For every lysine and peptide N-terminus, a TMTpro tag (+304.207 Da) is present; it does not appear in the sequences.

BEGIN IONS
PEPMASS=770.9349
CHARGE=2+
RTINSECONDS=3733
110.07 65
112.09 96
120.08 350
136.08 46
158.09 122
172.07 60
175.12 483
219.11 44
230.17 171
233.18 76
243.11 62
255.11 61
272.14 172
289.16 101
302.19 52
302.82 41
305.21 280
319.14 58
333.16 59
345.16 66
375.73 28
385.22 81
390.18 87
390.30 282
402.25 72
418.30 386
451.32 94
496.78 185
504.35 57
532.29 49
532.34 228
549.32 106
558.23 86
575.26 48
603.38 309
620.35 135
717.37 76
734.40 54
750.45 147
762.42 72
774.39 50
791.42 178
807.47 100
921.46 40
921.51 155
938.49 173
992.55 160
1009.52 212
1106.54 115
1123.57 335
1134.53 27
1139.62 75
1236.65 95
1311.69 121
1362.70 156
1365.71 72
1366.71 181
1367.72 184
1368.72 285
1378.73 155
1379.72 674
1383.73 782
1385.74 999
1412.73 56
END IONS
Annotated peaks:
y1+ 175.12
y2+ 289.16
y3+ 402.25
y4+ 549.32
y5+ 620.35
y6+ 734.40
y7+ 791.42
y8+ 938.49
y9+ 1009.52
y10+ 1123.57
b1+ 418.30
b2+ 532.34
b3+ 603.38
b4+ 750.45
b5+ 807.47
b6+ 921.51
b7+ 992.55
b8+ 1139.62
y1-NH3+ 158.09
y2-NH3+ 272.14
y3-NH3+ 385.22
y4-NH3+ 532.29
y6-NH3+ 717.37
y7-NH3+ 774.39
y8-NH3+ 921.46
y10-NH3+ 1106.54
a1+ 390.30
a2+ 504.35
precursor-NH3++ 762.42
internal GN 172.07
internal AF 219.11
internal GNA 243.11
internal FGN 319.14
internal NAF 333.16
internal NAFG 390.18
imm. R-NH3 112.09
imm. F 120.08
whole tag 305.21
Suggested sequence: LNAFGNAFLNR, probability 99%
Chemical formula: C64[13C]7H110N18[15N]2O18
Theoretical neutral mass: 1539.8483 Da
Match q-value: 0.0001
Precursor neutral mass: 1539.855 Da
Residues the ladder does not order: none

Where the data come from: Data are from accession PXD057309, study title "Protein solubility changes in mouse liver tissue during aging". The sample under study is from Mus musculus. The sample: run type: fraction series; material: liver; fraction: 15. Proteolytic enzyme: trypsin. Fragmentation was carried out by HCD, with Orbitrap Exploris 480 as the instrument.